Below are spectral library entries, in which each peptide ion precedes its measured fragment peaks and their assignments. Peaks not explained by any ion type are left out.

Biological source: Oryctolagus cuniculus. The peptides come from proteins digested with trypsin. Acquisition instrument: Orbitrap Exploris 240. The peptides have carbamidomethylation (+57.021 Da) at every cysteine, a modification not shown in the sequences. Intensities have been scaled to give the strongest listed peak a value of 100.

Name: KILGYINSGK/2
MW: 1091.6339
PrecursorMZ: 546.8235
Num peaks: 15
129.1023 100 y1-H2O
130.0863 14 y1-NH3
136.0759 23 immonium Y
147.1127 19 y1
187.1079 7 y2-NH3
204.1343 7 y2
291.1676 10 y3
334.1767 8 internal LGY
388.1870 5 y4-NH3
405.2118 14 y4
518.2977 8 y5
681.3628 6 y6
738.3783 20 y7
851.4624 36 y8
964.5496 10 y9
Estimated probability: 0.99

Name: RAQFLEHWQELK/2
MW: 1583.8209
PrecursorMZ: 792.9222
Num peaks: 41
110.0713 55 immonium H
129.1023 33 y1-H2O
130.0863 16 y1-NH3
147.1129 31 y1
159.0917 59 immonium W
258.1094 15 internal QE
260.1972 24 y2
315.1445 13 internal WQ
324.1456 6 internal HW
389.2397 12 y3
441.7334 59 b7²⁺
444.1861 13 internal WQE
499.2867 11 y4-H2O
500.2749 17 y4-NH3
503.2747 7 b4
517.2993 12 y4
534.7732 45 b8²⁺
588.3633 8 a5
590.2872 8 b9-NH3²⁺
598.8021 77 b9²⁺
616.3578 17 b5
654.3241 6 b10-H2O²⁺
654.8113 16 b10-NH3²⁺
663.3237 93 b10²⁺
703.3794 17 y5
717.4067 16 a6
719.8665 20 b11²⁺
728.3787 15 b6-NH3
745.4000 93 b6
783.9119 6 prec-H2O²⁺
784.4094 20 prec-NH3²⁺
840.4453 13 y6
854.4653 23 a7
865.4323 10 b7-NH3
882.4597 100 b7
1040.5421 33 a8
1068.5387 33 b8
1168.6014 12 a9
1196.6025 19 b9
1297.6505 9 a10
1325.6368 11 b10
Estimated probability: 0.90

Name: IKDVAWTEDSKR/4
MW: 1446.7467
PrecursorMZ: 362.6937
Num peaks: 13
159.0915 100 immonium W
175.1192 51 y1
195.6266 24 y3²⁺
242.1873 7 b2
303.2156 8 y2
308.6557 12 y5-H2O²⁺
357.2137 11 b3
368.1844 13 y6²⁺
390.2459 29 y3
414.2348 7 internal KDVA
505.2729 46 y4
634.3153 32 y5
735.3634 33 y6
Estimated probability: 0.99

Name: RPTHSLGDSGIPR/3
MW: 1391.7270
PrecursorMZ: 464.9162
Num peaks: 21
110.0714 100 immonium H
112.0872 16 immonium R-NH3
158.0929 9 y1-NH3
171.1133 7 internal LG
175.1193 48 y1
246.6374 36 b4²⁺
254.1614 13 b2
255.1452 29 y2-NH3
272.1712 25 y2
281.1499 17 b5-H2O²⁺
290.1533 39 b5²⁺
355.2083 13 b3
442.2793 13 y4
492.2679 25 b4
529.3098 59 y5
561.2886 13 b11²⁺
579.2985 19 b5
644.3380 10 y6
701.3582 66 y7
814.4458 14 y8
901.4726 9 y9
Estimated probability: 0.99